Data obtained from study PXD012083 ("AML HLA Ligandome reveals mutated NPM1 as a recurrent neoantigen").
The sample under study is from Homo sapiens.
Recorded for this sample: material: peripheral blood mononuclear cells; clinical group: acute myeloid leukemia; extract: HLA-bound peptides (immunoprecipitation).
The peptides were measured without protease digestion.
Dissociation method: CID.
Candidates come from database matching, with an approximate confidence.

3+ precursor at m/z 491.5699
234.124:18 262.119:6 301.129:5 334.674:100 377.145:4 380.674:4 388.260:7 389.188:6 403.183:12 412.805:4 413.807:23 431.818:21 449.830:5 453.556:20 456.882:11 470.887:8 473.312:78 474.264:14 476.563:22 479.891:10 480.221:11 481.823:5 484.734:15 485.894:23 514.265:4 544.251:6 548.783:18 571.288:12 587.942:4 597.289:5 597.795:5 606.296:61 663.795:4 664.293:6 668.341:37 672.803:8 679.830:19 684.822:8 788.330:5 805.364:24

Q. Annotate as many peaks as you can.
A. 334.674 = y6++, 606.296 = y10++, 668.341 = y6, 805.364 = b6, 485.894 = parent-NH3+++, 453.556 = y11+++, 679.830 = y11++, 234.124 = a2, 548.783 = y9++, 484.734 = y8++, 571.288 = y5, 403.183 = b6++, 480.221 = b8++, 544.251 = int DKYH, 262.119 = b2, 664.293 = b11++ isotope, 788.330 = b6-NH3, 301.129 = int YH, 597.795 = y10-H2O++ isotope, 597.289 = y10-H2O++, 377.145 = b3, 663.795 = b11++, 514.265 = y4

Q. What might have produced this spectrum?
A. NFDKYHPGYFGK (near certain)